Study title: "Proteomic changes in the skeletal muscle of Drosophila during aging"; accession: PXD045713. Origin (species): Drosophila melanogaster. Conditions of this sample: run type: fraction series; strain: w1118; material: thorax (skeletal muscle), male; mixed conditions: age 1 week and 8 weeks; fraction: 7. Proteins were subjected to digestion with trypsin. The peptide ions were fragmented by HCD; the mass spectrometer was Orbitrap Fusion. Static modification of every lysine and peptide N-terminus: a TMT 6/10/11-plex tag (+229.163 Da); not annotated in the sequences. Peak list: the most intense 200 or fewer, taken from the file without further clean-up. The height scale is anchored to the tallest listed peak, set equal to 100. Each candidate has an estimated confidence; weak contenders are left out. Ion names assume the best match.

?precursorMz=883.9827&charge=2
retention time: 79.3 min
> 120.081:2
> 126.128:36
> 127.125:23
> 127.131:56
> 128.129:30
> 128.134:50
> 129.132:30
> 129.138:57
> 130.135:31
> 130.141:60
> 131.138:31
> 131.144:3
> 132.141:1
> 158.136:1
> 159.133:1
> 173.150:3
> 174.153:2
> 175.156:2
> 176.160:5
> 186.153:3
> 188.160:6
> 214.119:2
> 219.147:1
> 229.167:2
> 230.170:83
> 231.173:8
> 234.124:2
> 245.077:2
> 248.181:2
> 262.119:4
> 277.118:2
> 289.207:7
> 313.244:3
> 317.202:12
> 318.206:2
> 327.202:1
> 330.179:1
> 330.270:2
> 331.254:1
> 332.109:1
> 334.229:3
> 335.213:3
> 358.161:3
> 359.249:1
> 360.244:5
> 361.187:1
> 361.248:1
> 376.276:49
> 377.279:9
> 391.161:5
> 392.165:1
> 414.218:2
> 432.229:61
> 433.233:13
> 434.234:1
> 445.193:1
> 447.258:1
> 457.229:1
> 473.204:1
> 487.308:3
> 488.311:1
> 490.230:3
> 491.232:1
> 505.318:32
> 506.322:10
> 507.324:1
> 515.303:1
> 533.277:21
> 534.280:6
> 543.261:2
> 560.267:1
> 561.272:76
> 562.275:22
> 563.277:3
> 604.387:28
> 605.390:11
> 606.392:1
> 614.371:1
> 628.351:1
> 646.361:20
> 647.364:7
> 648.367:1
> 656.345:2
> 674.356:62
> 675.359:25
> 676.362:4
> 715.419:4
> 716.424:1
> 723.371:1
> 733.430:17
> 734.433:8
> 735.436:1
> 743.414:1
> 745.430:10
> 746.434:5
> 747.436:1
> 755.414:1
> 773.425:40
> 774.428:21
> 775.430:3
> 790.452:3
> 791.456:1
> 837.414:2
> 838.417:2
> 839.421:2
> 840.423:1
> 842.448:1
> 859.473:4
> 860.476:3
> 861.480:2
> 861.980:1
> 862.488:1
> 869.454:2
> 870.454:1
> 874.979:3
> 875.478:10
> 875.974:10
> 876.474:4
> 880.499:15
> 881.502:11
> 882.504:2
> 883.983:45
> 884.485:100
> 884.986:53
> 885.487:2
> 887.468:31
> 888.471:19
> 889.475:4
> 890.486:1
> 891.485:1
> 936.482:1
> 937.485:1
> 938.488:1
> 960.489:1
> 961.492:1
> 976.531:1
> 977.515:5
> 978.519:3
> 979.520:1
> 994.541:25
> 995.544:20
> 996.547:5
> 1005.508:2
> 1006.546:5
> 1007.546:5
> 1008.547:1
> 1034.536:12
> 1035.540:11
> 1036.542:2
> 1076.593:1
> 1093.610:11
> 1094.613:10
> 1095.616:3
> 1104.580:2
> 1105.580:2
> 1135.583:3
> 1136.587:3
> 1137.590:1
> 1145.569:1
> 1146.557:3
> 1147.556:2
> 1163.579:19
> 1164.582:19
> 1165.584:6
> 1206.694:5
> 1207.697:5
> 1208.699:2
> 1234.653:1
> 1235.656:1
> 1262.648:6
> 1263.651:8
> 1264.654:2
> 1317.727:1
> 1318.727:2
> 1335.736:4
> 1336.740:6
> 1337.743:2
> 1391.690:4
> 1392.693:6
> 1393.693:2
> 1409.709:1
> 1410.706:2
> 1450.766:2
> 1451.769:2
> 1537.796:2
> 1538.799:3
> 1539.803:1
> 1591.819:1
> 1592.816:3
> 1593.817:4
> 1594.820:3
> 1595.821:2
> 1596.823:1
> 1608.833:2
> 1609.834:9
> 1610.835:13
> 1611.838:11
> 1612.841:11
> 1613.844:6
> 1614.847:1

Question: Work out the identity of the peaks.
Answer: 230.170 (tag ion), 561.272 (b3), 674.356 (b4), 432.229 (b2), 130.141 (tag reporter), 129.138 (tag reporter), 127.131 (tag reporter), 128.134 (tag reporter), 376.276 (y1), 883.983 (parent++), 773.425 (b5), 126.128 (tag reporter), 505.318 (y2), 887.468 (b6), 131.138 (tag reporter), 130.135 (tag reporter), 128.129 (tag reporter), 129.132 (tag reporter), 604.387 (y3), 675.359 (b4 iso1), 994.541 (y6), 127.125 (tag reporter), 562.275 (b3 iso1), 533.277 (a3), 774.428 (b5 iso1), 995.544 (y6 iso1), 646.361 (a4), 1164.582 (b8 iso1), 888.471 (b6 iso1), 1163.579 (b8), 733.430 (y4), 880.499 (y5), 433.233 (b2 iso1), 1034.536 (b7), 317.202 (b1), 1093.610 (y7), 881.502 (y5 iso1), 1035.540 (b7 iso1), 605.390 (y3 iso1), 745.430 (a5), 1094.613 (y7 iso1), 875.974 (parent-NH3++ iso1), 506.322 (y2 iso1), 875.478 (parent-NH3++), 377.279 (y1 iso1), 231.173 (tag ion iso1), 734.433 (y4 iso1), 1263.651 (b9 iso1), 289.207 (a1), 647.364 (a4 iso1), 1165.584 (b8 iso2), 1262.648 (b9), 534.280 (a3 iso1), 1336.740 (y9 iso1), 1392.693 (b10 iso1), 1006.546 (a7), 1207.697 (y8 iso1), 746.434 (a5 iso1), 996.547 (y6 iso2), 391.161 (int. NFE), 1007.546 (a7 iso1), 977.515 (y6-NH3), 1206.694 (y8), 859.473 (a6), 676.362 (b4 iso2), 1391.690 (b10), 262.119 (int. NF), 1335.736 (y9), 876.474 (parent-NH3++ iso2), 889.475 (b6 iso2), 715.419 (y4-H2O), 487.308 (y2-H2O), 978.519 (y6-NH3 iso1), 1135.583 (a8), 775.430 (b5 iso2), 1136.587 (a8 iso1), 490.230 (int. VNFE), 1095.616 (y7 iso2), 874.979 (parent-H2O++), 358.161 (int. DEL), 563.277 (b3 iso2), 860.476 (a6 iso1), 1146.557 (b8-NH3), 131.144 (tag reporter), 120.081 (imm(F)), 245.077 (int. DE), 1393.693 (b10 iso2), 1036.542 (b7 iso2), 414.218 (b2-H2O), 1451.769 (y10 iso1), 1337.743 (y9 iso2), 656.345 (b4-H2O), 1264.654 (b9 iso2), 882.504 (y5 iso2), 234.124 (int. NF-CO), 318.206 (b1 iso1), 1147.556 (b8-NH3 iso1), 214.119 (int. VN), 277.118 (int. FE), 1208.699 (y8 iso2), 1450.766 (y10), 869.454 (b6-H2O), 861.480 (a6 iso2), 543.261 (b3-H2O), 716.424 (y4-H2O iso1), 755.414 (b5-H2O), 132.141 (tag reporter iso1), 606.392 (y3 iso2), 359.249 (y1-NH3), 434.234 (b2 iso2), 1235.656 (a9 iso1), 735.436 (y4 iso2), 507.324 (y2 iso2), 327.202 (int. LVN), 361.187 (int. VNF), 648.367 (a4 iso2), 1234.653 (a9), 392.165 (int. NFE iso1), 1008.547 (a7 iso2), 890.486 (b6 iso3), 1076.593 (y7-NH3), 976.531 (y6-H2O), 457.229 (int. DELV), 862.488 (a6 iso3), 1145.569 (b8-H2O), 1317.727 (y9-H2O), 979.520 (y6-NH3 iso2), 747.436 (a5 iso2), 1137.590 (a8 iso2), 488.311 (y2-H2O iso1), 491.232 (int. VNFE iso1), 870.454 (b6-H2O iso1)

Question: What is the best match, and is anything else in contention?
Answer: SDELVNFEVEK, probability 99%

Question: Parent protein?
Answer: TEP1-F (Tep4, M9PDR0), residues 232 to 242 (shared; other genes: 1).

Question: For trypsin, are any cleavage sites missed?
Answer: Count: 0.